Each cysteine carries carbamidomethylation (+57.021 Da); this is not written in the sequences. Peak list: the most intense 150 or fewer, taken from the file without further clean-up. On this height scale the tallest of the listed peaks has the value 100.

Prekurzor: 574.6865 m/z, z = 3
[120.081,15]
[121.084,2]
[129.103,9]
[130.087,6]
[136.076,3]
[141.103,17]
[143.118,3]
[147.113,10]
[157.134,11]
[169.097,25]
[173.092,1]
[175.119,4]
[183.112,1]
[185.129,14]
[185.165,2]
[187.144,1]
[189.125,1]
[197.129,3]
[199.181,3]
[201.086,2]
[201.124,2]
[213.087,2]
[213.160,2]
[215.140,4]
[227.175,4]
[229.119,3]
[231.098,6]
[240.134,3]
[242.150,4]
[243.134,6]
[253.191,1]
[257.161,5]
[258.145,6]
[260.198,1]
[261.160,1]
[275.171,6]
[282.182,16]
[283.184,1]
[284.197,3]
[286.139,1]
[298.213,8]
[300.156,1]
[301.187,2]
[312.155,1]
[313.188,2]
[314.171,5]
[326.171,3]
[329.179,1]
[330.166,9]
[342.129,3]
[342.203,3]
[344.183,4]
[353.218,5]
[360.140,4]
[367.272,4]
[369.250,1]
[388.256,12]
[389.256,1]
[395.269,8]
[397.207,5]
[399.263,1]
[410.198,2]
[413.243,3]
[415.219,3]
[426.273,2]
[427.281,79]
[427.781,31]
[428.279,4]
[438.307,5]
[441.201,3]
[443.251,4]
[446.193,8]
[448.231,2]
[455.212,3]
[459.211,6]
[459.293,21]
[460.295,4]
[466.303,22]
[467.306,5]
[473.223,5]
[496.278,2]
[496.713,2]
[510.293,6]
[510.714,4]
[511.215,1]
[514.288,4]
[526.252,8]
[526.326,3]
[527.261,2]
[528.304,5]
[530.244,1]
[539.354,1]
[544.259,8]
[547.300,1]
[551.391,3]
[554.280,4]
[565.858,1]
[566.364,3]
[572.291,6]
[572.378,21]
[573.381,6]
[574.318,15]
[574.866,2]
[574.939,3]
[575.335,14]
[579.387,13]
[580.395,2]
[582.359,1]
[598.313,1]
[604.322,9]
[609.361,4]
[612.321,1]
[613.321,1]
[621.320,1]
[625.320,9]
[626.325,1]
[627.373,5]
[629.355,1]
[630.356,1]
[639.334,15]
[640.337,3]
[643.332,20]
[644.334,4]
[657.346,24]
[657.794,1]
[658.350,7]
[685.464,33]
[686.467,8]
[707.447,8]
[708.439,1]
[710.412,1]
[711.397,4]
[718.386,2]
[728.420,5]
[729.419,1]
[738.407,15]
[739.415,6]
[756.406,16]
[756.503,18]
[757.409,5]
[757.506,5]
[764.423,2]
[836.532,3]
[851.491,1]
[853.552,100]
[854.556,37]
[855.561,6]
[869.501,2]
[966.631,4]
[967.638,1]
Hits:
1) LALETEVIPALLALQK | 0.99
Elemental formula: C80H140N18O23
Calculated monoisotopic mass: 1721.0339 Da
Precursor error: +2.2 ppm
Matched intensity: 73%
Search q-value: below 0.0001
Protein: Histidine biosynthesis bifunctional protein HisB (hisB, Q7N6I2)
Protein positions: 30-45
Residues whose order the peaks leave open: L1-A2, E4-T5
Explained peaks:
147.113  y1
275.171  y2
388.256  y3
459.293  y4
572.378  y5
685.464  y6
756.503  y7
853.552  y8
427.281  y8²⁺
966.631  y9
185.129  b2
298.213  b3
528.304  b5
657.346  b6
869.501  b8
129.103  y1-H2O
130.087  y1-NH3
257.161  y2-H2O
258.145  y2-NH3
836.532  y8-NH3
510.293  b5-H2O
639.334  b6-H2O
738.407  b7-H2O
851.491  b8-H2O
157.134  a2
629.355  a6
141.103  internal PA-CO
169.097  internal PA
185.165  internal VI-CO
199.181  internal LL-CO
201.124  internal EV-CO
213.087  internal ET-H2O
213.160  internal VI
215.140  internal LE-CO
227.175  internal LL
229.119  internal EV
231.098  internal ET
242.150  internal LQ
243.134  internal LE
282.182  internal IPA
312.155  internal TEV-H2O
313.188  internal ALQ
314.171  internal ALE
326.171  internal LET-H2O
330.166  internal TEV
342.129  internal ETE-H2O
342.203  internal EVI
344.183  internal LET
360.140  internal ETE
369.250  internal ALLA
395.269  internal IPAL
415.219  internal ALET
426.273  internal LALQ
443.251  internal TEVI
459.211  internal ETEV
466.303  internal PALLA
473.223  internal LETE
579.387  internal PALLAL
283.184  internal IPA iso1
389.256  y3 iso1
427.781  y8²⁺ iso1
428.279  y8²⁺ iso2
460.295  y4 iso1
467.306  internal PALLA iso1
573.381  y5 iso1
580.395  internal PALLAL iso1
630.356  a6 iso1
640.337  b6-H2O iso1
658.350  b6 iso1
686.467  y6 iso1
739.415  b7-H2O iso1
757.506  y7 iso1
854.556  y8 iso1
855.561  y8 iso2
967.638  y9 iso1

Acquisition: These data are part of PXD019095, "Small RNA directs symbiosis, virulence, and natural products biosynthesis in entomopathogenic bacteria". This one is from Photorhabdus laumondii. Digested with trypsin. Instrument = Q Exactive.